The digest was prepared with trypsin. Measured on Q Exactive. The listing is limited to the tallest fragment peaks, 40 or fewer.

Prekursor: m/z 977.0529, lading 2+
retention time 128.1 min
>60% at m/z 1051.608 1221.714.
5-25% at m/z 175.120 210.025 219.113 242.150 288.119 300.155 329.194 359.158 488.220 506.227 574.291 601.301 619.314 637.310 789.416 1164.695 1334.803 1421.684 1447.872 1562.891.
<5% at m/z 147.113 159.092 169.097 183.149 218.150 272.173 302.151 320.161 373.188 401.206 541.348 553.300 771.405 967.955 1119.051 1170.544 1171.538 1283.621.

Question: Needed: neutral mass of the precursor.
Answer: Neutral mass = 2 × (m/z − 1.00728) = 1952.091 Da.

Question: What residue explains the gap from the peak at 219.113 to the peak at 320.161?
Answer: Gap of 101.048 observed, consistent with residue mass 101.048 for threonine (T).

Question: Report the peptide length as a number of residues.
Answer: Residues: 18.

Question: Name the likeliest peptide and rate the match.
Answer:
  FATADLIGLPWQVIVGPR, probability 99%

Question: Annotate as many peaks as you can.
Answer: y1 = 175.120; y2 = 272.173; y3 = 329.194; y5 = 541.348; y9 = 1051.608; y10 = 1164.695; y11 = 1221.714; y12 = 1334.803; y13 = 1447.872; b2 = 219.113; b3 = 320.161; b5 = 506.227; b6 = 619.314; b8 = 789.416; b3-H2O = 302.151; b4-H2O = 373.188; b5-H2O = 488.220; b6-H2O = 601.301; b8-H2O = 771.405; TAD internal = 288.119; ADL internal = 300.155; ATAD internal = 359.158; TADL internal = 401.206; imm W = 159.092